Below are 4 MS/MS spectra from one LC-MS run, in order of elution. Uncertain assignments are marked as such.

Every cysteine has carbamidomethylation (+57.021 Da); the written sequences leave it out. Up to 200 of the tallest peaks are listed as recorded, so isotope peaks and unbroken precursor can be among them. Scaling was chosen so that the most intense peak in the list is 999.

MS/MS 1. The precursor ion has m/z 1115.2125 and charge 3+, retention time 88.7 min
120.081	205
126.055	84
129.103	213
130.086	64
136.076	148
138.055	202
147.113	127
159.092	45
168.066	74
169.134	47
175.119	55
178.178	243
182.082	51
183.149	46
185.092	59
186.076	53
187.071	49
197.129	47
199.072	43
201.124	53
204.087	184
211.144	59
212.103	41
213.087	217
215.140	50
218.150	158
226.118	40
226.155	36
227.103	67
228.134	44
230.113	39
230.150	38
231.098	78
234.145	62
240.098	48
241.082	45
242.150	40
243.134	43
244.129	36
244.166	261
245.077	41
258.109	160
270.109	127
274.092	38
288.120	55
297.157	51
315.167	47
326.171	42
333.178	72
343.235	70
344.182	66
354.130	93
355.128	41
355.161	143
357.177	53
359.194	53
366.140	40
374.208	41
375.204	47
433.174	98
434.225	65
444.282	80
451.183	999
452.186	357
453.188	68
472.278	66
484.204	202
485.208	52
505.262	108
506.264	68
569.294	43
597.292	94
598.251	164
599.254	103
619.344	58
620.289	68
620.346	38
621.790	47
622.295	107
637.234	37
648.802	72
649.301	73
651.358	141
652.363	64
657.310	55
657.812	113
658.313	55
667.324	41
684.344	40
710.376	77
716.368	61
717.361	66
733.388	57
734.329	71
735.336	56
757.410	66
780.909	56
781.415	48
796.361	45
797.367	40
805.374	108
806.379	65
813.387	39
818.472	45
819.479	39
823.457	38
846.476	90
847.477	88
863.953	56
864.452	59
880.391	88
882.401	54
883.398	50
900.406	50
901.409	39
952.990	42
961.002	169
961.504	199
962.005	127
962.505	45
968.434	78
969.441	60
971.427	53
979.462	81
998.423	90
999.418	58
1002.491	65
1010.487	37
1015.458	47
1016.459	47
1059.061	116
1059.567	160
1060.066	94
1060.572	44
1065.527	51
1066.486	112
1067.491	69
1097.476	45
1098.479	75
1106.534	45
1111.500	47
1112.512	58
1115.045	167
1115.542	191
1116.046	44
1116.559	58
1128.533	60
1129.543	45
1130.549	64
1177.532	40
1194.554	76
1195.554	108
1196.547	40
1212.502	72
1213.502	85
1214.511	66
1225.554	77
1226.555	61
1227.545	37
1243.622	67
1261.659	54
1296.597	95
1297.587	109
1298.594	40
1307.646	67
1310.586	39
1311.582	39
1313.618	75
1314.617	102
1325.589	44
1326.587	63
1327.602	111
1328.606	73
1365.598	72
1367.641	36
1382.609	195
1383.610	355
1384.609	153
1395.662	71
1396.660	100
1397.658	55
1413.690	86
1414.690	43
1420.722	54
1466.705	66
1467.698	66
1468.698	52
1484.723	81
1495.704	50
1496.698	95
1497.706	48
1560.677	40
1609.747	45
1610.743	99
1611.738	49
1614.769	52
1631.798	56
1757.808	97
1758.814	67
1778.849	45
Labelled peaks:
- y1, 147.113
- y2, 244.166
- y3, 343.235
- y7, 880.391
- y8, 979.462
- y9, 1066.486
- y10, 1194.554
- y11, 1307.646
- y12, 1420.722
- b2, 187.071
- b3, 258.109
- b4, 357.177
- b10, 971.427
- b13, 1327.602
- y1-18, 129.103
- y1-17, 130.086
- y2-18, 226.155
- y9-64, 1002.491
- y10-64, 1130.549
- y10-17, 1177.532
- b3-18, 240.098
- b13-17, 1310.586
- a3, 230.113
- y9 M+1, 1067.491
- y10 M+1, 1195.554
- y10 M+2, 1196.547
- b13-17 M+1, 1311.582
- b13 M+1, 1328.606
First choice: GEAVDEGEIAENLPEQEILIQSVCETM[Oxidation]VPK (90%)
Probably co-isolated: KTEIFNIGLDEYANDATDAK, charge 2, m/z 1114.54; its peaks: y2 218.150, b2 230.150, y3 333.178, b3 359.194, y4 434.225, b4 472.278, y5 505.262, b5 619.344, y6 620.289, b6 733.388, y7 734.329, y8 805.374, b7 846.476, y9 968.434, y10 1097.476, y11 1212.502, y12 1325.589, y13 1382.609

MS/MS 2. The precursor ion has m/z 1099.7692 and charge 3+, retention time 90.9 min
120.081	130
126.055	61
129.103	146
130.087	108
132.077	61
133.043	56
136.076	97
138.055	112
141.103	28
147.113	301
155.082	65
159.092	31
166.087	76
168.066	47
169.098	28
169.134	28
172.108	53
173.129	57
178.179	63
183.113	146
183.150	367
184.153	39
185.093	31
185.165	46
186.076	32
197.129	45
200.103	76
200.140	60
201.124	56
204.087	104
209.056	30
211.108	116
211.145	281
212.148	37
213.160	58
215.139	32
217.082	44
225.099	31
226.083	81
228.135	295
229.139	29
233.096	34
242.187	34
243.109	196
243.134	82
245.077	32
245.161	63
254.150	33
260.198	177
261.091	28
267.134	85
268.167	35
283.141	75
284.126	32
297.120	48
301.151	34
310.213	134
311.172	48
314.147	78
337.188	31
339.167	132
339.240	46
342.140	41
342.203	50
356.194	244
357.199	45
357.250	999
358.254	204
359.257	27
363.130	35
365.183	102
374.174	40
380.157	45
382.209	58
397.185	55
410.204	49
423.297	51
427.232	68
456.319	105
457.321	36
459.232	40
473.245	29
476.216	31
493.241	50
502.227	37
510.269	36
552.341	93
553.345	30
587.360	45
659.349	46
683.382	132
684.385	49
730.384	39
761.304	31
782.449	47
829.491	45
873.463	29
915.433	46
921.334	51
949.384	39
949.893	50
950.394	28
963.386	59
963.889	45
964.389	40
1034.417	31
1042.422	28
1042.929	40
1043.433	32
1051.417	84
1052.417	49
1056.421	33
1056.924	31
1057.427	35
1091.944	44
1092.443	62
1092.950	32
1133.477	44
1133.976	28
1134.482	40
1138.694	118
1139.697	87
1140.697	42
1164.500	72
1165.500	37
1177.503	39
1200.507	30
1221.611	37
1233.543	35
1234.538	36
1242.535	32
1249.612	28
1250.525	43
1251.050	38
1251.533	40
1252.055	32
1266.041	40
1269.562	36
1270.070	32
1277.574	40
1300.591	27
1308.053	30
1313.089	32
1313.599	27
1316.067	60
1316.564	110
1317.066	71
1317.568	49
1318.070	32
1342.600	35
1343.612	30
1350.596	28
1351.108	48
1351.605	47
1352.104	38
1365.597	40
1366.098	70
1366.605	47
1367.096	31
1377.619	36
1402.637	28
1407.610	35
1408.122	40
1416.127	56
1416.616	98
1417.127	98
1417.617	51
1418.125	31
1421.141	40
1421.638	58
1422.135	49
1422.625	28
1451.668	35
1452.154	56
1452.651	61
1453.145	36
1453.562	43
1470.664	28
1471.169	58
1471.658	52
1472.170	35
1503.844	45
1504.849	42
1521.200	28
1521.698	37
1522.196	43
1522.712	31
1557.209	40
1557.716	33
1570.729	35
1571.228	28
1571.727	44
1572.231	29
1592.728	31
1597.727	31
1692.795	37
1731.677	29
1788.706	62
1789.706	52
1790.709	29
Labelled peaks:
- y1, 166.087
- y2, 267.134
- b2, 217.082
- b4, 502.227
- b8, 1051.417
- b9, 1164.500
- b11, 1453.562
- b13, 1731.677
- b14, 1788.706
- b15^2, 963.386
- b16^2, 1056.421
- b17^2, 1091.944
- imm(F), 120.081
- imm(C(cam)), 133.043
- imm(Y), 136.076
- imm(W), 159.092
- b15^2 M+1, 963.889
- b15^2 M+2, 964.389
- b8 M+1, 1052.417
- b16^2 M+1, 1056.924
- b16^2 M+2, 1057.427
- b17^2 M+1, 1092.443
- b17^2 M+2, 1092.950
- b9 M+1, 1165.500
- b14 M+1, 1789.706
- b14 M+2, 1790.709
First choice: SEERPYCEICEMFGHWATNCNDDETF (90%)
Probably co-isolated: LNQATVTSNRPGLFYGQCSEICGSNHSFMPIVLEMVPLK, charge 4, m/z 1099.54; its peaks: y1 147.113, b2 228.135, y2 260.198, b3 356.194, y3 357.250, b4 427.232, y4 456.319, y5 587.360, y7 829.491, y10 1138.694, y13 1503.844

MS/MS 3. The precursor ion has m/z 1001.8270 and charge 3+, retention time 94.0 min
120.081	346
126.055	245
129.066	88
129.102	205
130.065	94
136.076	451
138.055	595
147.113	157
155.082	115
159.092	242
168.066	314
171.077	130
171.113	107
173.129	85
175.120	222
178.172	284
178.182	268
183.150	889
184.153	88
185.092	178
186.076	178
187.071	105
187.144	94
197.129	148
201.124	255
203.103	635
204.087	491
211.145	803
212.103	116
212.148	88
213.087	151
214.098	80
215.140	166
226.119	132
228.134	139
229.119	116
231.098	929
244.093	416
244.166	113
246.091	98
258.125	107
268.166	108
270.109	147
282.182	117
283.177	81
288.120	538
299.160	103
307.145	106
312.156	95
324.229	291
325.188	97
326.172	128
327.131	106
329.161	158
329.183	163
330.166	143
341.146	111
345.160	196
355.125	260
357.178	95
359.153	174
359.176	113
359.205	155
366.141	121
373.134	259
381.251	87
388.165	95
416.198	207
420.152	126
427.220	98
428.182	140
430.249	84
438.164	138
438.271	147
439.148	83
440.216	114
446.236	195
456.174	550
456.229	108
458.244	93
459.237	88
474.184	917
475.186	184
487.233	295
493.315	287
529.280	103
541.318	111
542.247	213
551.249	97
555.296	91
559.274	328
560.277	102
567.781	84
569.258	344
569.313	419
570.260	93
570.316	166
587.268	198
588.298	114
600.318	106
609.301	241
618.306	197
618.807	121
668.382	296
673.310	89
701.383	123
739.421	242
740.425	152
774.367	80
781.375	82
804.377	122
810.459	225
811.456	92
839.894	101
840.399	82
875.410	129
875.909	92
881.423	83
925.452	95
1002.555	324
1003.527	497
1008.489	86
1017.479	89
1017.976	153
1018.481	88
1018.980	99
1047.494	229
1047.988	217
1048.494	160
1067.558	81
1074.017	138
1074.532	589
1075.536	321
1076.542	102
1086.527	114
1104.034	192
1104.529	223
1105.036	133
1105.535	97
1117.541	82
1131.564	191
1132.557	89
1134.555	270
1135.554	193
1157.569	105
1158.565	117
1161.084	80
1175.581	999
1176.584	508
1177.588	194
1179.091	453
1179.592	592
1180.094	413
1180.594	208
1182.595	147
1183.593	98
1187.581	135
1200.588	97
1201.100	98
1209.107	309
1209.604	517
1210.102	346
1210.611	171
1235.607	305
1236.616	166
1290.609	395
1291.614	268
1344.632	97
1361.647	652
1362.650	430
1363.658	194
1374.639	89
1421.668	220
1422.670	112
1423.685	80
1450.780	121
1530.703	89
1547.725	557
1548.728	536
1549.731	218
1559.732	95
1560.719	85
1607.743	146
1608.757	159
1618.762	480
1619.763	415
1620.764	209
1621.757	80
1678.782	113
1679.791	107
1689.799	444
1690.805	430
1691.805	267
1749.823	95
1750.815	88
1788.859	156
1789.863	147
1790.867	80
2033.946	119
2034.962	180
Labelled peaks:
- y1, 175.120
- y3, 359.205
- y9, 1008.489
- y11, 1235.607
- y11^2, 618.306
- y16, 1678.782
- y16^2, 839.894
- y17, 1749.823
- y17^2, 875.410
- y23^2, 1158.565
- y5-18, 559.274
- y11-18^2, 609.301
- y13-18, 1361.647
- b2-64, 155.082
- b22-18^2, 1067.558
- y5-18 M+1, 560.277
- y11^2 M+1, 618.807
- y16^2 M+1, 840.399
- y17^2 M+1, 875.909
- y11 M+1, 1236.616
- y13-18 M+1, 1362.650
- y13-18 M+2, 1363.658
- y16 M+1, 1679.791
- y17 M+1, 1750.815
First choice: M[Oxidation]ASDIPGSVALPVAPMASGQVRM[Oxidation]AGSMPSR (20%); M[Oxidation]ASDIPGSVALPVAPMASGQVRMAGSM[Oxidation]PSR (15%); M[Oxidation]ASDIPGSVALPVAPM[Oxidation]ASGQVRMAGSMPSR (15%); MAAAAYVDHFAAECLVSMSSRAVVHGPR (10%); none of these (40%)

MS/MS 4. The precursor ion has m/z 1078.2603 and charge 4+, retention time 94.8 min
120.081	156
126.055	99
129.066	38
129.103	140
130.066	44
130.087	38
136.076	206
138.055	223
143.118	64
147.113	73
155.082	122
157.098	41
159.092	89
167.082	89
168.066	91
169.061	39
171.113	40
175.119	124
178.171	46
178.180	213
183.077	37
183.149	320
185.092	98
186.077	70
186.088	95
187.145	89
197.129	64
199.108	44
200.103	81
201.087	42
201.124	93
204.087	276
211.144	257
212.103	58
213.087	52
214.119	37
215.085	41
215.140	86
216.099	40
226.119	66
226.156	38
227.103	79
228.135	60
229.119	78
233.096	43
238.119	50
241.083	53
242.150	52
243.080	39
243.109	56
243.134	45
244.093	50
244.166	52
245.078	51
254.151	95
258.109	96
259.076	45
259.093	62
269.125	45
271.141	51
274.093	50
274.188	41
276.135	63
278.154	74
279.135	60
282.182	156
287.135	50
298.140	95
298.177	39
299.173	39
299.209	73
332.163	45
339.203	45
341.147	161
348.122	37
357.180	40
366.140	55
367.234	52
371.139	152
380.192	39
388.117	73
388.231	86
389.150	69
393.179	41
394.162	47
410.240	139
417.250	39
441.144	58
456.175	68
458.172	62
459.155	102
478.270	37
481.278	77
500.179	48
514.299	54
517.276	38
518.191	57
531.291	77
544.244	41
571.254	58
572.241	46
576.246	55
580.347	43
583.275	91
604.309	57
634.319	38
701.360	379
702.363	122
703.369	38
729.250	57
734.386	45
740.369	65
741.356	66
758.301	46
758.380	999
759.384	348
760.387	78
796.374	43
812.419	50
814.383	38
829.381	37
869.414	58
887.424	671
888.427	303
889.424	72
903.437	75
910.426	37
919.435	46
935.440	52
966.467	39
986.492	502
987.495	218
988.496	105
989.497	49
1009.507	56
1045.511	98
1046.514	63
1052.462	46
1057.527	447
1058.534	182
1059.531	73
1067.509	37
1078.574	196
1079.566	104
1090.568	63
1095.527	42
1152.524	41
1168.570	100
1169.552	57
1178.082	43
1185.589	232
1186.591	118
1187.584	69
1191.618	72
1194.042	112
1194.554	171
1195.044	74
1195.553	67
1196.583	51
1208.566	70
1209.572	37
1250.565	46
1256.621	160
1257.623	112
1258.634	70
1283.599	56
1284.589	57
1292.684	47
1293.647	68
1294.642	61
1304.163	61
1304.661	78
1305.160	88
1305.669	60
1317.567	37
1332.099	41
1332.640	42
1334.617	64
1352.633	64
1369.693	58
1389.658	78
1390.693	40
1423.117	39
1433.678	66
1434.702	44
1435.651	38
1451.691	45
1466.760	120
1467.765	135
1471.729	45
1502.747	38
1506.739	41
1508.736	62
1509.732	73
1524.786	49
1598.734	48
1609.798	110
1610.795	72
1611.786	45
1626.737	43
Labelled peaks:
- y1, 175.119
- y2, 274.188
- y3, 388.231
- y4, 517.276
- y5, 604.309
- y6, 701.360
- y7, 758.380
- y8, 887.424
- y9, 986.492
- y10, 1057.527
- y11, 1185.589
- y12, 1256.621
- y14, 1466.760
- b3, 389.150
- b4, 518.191
- y7-18, 740.369
- y7-17, 741.356
- y8-18, 869.414
- y11-17, 1168.570
- b2-18, 243.080
- b3-18, 371.139
- b4-18, 500.179
- b6-18, 729.250
- a2, 233.096
- int(AV-28), 143.118
- int(GP), 155.082
- int(PS-28), 157.098
- int(PS-18), 167.082
- int(AV), 171.113
- int(PL-28), 183.149
- int(PS), 185.092
- int(QG), 186.088
- int(TP), 199.108
- int(AQ), 200.103
- int(VE-28), 201.124
- int(PL), 211.144
- int(NV), 214.119
- int(EN-28), 216.099
- int(VE), 229.119
- int(QN), 243.109
- int(EN), 244.093
- int(QE), 258.109
- int(QGT-18), 269.125
- int(AQA), 271.141
- int(FQ), 276.135
- int(PLA), 282.182
- int(QGT), 287.135
- int(QAV), 299.173
- int(AVEG), 357.180
- int(PLAQ), 410.240
- int(PLAQA), 481.278
- int(PLAQAV), 580.347
- imm(F), 120.081
- imm(Y), 136.076
- y6 M+1, 702.363
- y6 M+2, 703.369
- y7 M+1, 759.384
- y7 M+2, 760.387
- y8 M+1, 888.427
- y8 M+2, 889.424
- y9 M+1, 987.495
- y9 M+2, 988.496
- y9 M+3, 989.497
- y10 M+1, 1058.534
- y10 M+2, 1059.531
- y11 M+1, 1186.591
- y12 M+1, 1257.623
- y12 M+2, 1258.634
- y14 M+1, 1467.765
First choice: EMQENDASM[Oxidation]QNVVFDYLHATAFQGTPLAQAVEGPSENVR (90%)

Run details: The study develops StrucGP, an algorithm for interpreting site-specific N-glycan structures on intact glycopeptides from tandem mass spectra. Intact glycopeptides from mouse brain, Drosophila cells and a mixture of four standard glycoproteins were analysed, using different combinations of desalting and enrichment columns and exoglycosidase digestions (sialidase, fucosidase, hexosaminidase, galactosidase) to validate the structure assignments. Experimental condition: organism: Mus musculus; material: brain; treatment: hexosaminidase. Protein cleavage by trypsin. Note that the data were acquired on Orbitrap Fusion Lumos with HCD fragmentation.